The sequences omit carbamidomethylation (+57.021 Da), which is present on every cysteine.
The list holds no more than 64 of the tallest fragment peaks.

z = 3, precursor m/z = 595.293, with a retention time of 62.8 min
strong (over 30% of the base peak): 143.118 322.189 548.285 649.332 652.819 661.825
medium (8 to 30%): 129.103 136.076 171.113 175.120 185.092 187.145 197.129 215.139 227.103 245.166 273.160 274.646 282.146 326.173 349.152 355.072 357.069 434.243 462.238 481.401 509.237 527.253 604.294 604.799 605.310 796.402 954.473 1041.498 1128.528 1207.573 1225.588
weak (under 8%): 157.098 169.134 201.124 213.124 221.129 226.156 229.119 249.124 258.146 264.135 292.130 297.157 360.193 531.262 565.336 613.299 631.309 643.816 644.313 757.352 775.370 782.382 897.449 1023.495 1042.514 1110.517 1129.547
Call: GISGFPPSSGTFTPEFR
ID confidence: almost certain
Competing matches: n/a
PTMs: none
Elemental formula: C82H118N20O25
Precursor neutral mass: 1782.857 Da
Order not shown by the fragments: G1-I2, G4-F5, P14-E15
Fragment ions:
a2	143.118
PS-CO internal	157.098
b2	171.113
y1	175.120
PS internal	185.092
IS internal	201.124
TF-CO internal	221.129
PE internal	227.103
TF internal	249.124
b3	258.146
PPS-H2O internal	264.135
y4(2+)	274.646
PPS internal	282.146
SGF internal	292.130
b4-H2O	297.157
y2	322.189
a5	434.243
b5	462.238
y4-NH3	531.262
y4	548.285
y11-H2O(2+)	604.294
y11-H2O(2+) iso1	604.799
y11(2+)	613.299
y5	649.332
y12-H2O(2+)	652.819
y12(2+)	661.825
y6	796.402
y7	897.449
y8	954.473
y9-H2O	1023.495
y9	1041.498
y10-H2O	1110.517
y10	1128.528
y11-H2O	1207.573
y11	1225.588

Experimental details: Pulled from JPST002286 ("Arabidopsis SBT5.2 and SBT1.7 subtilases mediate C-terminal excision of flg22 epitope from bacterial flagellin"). Sample details: organism: Arabidopsis thaliana; strain: Columbia; material: submerged culture medium; genotype: wild type; medium: B5 liquid medium with 1% sucrose; extract: Lys-C/trypsin digest. The digesting enzyme was trypsin. Acquired on Q Exactive with HCD.